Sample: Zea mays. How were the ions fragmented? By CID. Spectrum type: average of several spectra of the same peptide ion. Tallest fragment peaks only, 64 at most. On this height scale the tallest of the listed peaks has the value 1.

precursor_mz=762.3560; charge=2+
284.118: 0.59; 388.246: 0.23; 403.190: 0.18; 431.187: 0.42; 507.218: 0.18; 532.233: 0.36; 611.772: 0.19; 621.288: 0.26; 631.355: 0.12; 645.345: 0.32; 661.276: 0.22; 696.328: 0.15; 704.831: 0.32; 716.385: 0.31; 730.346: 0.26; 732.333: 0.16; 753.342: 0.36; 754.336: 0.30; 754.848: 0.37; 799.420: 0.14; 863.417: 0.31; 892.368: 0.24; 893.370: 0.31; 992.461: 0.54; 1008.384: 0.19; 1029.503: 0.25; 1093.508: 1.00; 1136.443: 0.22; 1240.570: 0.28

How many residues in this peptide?
13 amino acid residues.

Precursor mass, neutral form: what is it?
By the relation M = (m/z − 1.00728) × 2, M is 1522.697 Da.

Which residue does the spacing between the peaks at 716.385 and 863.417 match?
The gap is 147.032, which matches methionine (M) with oxidation, residue mass 147.035.

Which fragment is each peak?
388.246 y3, 645.345 y5, 716.385 y6, 863.417 y7, 992.461 y8, 1093.508 y9, 1240.570 y10, 704.831 y12²⁺, 284.118 b3, 431.187 b4, 532.233 b5, 661.276 b6, 1008.384 b9, 1136.443 b10, 799.420 y7-CH4SO, 1029.503 y9-CH4SO, 696.328 y12-NH3²⁺, 403.190 a4, 730.346 prec-CH4SO²⁺, 753.342 prec-H2O²⁺

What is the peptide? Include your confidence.
DPAFTEM[Oxidation]AEQLQK (99%)

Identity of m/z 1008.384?
mz=1008.384; ion=b9; description=the first 9 residues (DPAFTEMAE), charge 1+

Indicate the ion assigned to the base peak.
The signal at m/z 1093.508 corresponds to y9, namely the last 9 residues (TEMAEQLQK), charge 1+.